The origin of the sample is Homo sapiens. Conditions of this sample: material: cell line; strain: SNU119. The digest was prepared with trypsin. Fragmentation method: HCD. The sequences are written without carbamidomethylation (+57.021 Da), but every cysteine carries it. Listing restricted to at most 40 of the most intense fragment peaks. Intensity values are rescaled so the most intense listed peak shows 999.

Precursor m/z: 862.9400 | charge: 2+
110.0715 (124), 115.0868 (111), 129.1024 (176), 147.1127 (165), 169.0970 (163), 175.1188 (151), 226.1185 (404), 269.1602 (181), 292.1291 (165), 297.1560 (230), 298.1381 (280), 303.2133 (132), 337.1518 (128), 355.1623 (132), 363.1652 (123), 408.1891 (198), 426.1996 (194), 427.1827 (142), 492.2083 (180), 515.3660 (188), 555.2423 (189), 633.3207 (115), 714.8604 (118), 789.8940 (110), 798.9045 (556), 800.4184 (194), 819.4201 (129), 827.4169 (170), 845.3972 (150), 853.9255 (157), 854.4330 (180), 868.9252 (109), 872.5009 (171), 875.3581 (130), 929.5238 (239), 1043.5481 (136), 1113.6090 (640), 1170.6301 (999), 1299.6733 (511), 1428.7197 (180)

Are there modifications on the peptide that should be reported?
No, none to report.

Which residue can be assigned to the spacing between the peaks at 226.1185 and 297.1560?
Observed 71.0375, residue mass 71.0371, matched to alanine (A).

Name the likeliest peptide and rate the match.
AGPAEEGPSGPMEVLRK
Estimated confidence: 99%

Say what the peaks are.
129.1024 y1-H2O; 147.1127 y1; 169.0970 int(PA); 226.1185 b3; 269.1602 a4; 297.1560 b4; 298.1381 int(PAE); 303.2133 y2; 355.1623 int(GPAE); 408.1891 b5-H2O; 426.1996 b5; 427.1827 int(PAEE); 515.3660 y4; 555.2423 b6; 714.8604 y13^2; 798.9045 y15^2; 827.4169 y16^2; 853.9255 parent-H2O^2; 854.4330 parent-H2O^2 M+1; 872.5009 y7; 929.5238 y8; 1113.6090 y10; 1170.6301 y11; 1299.6733 y12; 1428.7197 y13

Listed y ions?
y1, y2, y4, y7, y8, y10, y11, y12, y13, y15 and y16.